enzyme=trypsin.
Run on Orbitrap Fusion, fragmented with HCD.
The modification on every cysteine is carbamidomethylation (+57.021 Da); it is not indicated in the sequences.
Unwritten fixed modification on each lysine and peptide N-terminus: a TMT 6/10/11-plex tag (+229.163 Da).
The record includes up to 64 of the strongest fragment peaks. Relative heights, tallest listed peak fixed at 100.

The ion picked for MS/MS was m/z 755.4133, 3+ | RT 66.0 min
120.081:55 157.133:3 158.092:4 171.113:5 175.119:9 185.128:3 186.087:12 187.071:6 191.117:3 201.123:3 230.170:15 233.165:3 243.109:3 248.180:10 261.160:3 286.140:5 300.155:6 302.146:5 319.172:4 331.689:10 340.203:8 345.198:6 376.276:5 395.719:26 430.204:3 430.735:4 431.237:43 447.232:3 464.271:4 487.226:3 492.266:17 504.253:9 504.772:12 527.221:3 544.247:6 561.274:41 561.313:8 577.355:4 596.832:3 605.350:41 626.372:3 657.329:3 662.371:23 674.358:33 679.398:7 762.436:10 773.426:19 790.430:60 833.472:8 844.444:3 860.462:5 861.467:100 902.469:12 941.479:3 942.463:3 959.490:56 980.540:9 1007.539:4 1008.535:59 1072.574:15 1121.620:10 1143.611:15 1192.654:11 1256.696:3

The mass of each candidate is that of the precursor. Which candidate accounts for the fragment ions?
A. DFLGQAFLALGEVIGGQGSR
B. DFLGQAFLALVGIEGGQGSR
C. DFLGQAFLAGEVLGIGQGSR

DFLGQAFLALGEVIGGQGSR, labeled A.

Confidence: 99%
Peak annotations: 120.081 = imm. F, 157.133 = int LA-CO, 158.092 = y_1-NH3, 171.113 = int LG, 175.119 = y_1, 185.128 = int LA, 186.087 = int GQ, 187.071 = int GE, 230.170 = tag ion, 233.165 = int FL-CO, 243.109 = int GGQ, 261.160 = int FL, 286.140 = int GEV, 300.155 = int LGE, 302.146 = y_3-NH3, 319.172 = y_3, 345.198 = b_1, 430.204 = y_4-NH3, 447.232 = y_4, 464.271 = a_2, 487.226 = y_5-NH3, 492.266 = b_2, 504.253 = y_5, 544.247 = y_6-NH3, 561.274 = y_6, 577.355 = a_3, 605.350 = b_3, 657.329 = y_7-NH3, 662.371 = b_4, 674.358 = y_7, 762.436 = a_5, 773.426 = y_8, 790.430 = b_5, 833.472 = a_6, 844.444 = b_6-NH3, 861.467 = b_6, 902.469 = y_9, 941.479 = y_10-H2O, 942.463 = y_10-NH3, 959.490 = y_10, 980.540 = a_7, 1008.535 = b_7, 1072.574 = y_11, 1121.620 = b_8, 1143.611 = y_12, 1192.654 = b_9, 1256.696 = y_13